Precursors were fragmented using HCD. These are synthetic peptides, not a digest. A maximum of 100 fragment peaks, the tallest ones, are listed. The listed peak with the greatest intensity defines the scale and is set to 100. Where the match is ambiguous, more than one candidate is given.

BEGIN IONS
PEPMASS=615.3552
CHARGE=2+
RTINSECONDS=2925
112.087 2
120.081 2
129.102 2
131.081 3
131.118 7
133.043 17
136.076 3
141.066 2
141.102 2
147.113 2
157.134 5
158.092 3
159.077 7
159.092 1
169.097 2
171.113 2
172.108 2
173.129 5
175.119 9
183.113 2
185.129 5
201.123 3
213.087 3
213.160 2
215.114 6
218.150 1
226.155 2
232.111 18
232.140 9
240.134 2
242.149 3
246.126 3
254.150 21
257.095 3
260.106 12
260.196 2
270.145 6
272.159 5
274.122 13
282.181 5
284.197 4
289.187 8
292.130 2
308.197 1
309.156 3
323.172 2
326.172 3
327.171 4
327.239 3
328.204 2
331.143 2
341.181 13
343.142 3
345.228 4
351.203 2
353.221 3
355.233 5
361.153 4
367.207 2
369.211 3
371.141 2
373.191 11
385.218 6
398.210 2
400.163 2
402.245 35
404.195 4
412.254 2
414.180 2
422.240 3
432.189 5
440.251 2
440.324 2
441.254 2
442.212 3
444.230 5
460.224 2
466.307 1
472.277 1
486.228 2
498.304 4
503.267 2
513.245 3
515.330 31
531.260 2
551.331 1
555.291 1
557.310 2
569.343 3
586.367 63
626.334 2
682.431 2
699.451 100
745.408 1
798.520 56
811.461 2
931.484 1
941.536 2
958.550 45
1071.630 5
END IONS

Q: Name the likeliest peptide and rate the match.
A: ASLC(cam)VLALGLGR
Estimated probability: 99%

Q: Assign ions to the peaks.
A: [(699.451, "y7"), (586.367, "y6"), (798.520, "y8"), (958.550, "y9"), (402.245, "y4"), (515.330, "y5"), (254.150, "b3-H2O"), (232.111, "C(cam)V-CO internal"), (133.043, "Imm-C(cam)"), (274.122, "LC(cam) internal"), (260.106, "C(cam)V internal"), (373.191, "LC(cam)V internal"), (175.119, "y1"), (232.140, "y2"), (159.077, "b2"), (215.114, "y2-NH3"), (385.218, "y4-NH3"), (272.159, "b3"), (185.129, "LA internal"), (444.230, "C(cam)VLA internal"), (432.189, "b4"), (1071.630, "y10"), (355.233, "LALG internal"), (173.129, "SL-CO internal"), (157.134, "LA-CO internal"), (361.153, "SLC(cam) internal"), (345.228, "y3"), (404.195, "a4"), (284.197, "VLA internal"), (498.304, "y5-NH3"), (242.149, "ALG internal"), (131.081, "a2"), (246.126, "LC(cam)-CO internal"), (158.092, "y1-NH3"), (513.245, "b5-H2O"), (569.343, "y6-NH3"), (343.142, "SLC(cam)-H2O internal"), (201.123, "SL internal"), (682.431, "y7-NH3"), (414.180, "b4-H2O"), (213.160, "VL internal"), (626.334, "b6-H2O"), (503.267, "a5"), (112.087, "Imm-R-NH3"), (171.113, "LG internal"), (141.066, "b2-H2O"), (460.224, "SLC(cam)V internal"), (531.260, "b5"), (183.113, "SL-H2O internal")]

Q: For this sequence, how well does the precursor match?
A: The theoretical m/z is 615.3554, which gives an error of -0.3 ppm.

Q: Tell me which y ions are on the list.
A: y1, y2, y3, y4, y5, y6, y7, y8, y9 and y10.

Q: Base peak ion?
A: m/z: 699.451 | Ion: y7 | Description: the last 7 residues (LALGLGR), charge 1+

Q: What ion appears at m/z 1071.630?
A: The ion at m/z 1071.630 is y10, corresponding to the last 10 residues (LCVLALGLGR), charge 1+.